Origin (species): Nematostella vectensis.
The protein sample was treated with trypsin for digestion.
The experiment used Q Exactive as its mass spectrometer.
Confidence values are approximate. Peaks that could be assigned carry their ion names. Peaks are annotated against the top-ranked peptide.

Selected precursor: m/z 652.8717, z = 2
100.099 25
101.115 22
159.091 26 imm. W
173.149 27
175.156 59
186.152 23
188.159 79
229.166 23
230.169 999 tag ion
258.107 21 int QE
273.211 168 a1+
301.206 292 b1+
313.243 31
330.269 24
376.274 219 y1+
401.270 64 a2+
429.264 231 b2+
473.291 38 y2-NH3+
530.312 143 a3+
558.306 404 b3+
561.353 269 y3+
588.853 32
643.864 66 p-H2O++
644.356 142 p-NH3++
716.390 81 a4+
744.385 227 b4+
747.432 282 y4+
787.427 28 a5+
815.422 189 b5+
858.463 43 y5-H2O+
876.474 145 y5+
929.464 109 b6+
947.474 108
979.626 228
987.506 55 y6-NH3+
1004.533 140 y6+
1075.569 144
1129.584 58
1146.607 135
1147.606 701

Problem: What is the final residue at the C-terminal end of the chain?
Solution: It is lysine (K).

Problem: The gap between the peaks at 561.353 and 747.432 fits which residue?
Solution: Subtraction gives 186.079, which matches the residue mass of tryptophan (W) (186.079).

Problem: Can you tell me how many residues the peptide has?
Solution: 7 residues.

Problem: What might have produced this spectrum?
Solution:
1. [TMT6plex]-AQEWANK[TMT6plex] - 99%